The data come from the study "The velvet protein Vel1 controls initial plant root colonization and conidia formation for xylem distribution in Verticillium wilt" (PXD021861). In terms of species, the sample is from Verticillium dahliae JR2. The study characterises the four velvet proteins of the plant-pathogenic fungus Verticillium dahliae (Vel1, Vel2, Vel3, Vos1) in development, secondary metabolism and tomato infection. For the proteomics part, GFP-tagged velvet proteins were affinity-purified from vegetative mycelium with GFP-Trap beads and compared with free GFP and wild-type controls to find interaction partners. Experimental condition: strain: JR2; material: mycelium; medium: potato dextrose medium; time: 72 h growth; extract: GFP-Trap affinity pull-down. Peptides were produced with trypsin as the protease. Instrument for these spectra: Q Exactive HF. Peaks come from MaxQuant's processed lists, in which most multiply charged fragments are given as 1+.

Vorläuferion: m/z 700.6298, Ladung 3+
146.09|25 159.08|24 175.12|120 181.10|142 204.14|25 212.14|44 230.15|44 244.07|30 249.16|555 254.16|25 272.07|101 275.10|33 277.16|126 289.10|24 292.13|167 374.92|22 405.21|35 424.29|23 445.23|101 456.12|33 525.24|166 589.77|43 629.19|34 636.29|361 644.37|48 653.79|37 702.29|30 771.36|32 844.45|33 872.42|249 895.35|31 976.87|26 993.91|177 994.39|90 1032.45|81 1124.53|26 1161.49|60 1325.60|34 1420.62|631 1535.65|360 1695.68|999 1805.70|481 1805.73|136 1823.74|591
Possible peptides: {"IYQC(+57.02)DNQEC(+57.02)PRPGC(+57.02)FR": "high"}
Elemental formula: C86H130N28O28S3 | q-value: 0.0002 | Species: Verticillium dahliae | Precursor neutral mass: 2098.868 Da | Order not fixed by the main ion series: P10-R11, P12-F15
Ion assignments:
y1: 175.12
a2: 249.16
int(PR): 254.16
b2: 277.16
int(QC(+57.02)): 289.10
int(YQ): 292.13
b3: 405.21
y7^2+: 445.23
y8^2+: 525.24
y9^2+: 589.77
y5: 636.29
y10^2+: 653.79
y7-17: 872.42
y15^2+: 993.91
y8-17: 1032.45
y9-17: 1161.49
y11: 1420.62
y12: 1535.65
y13: 1695.68
y14-18: 1805.73
y14: 1823.74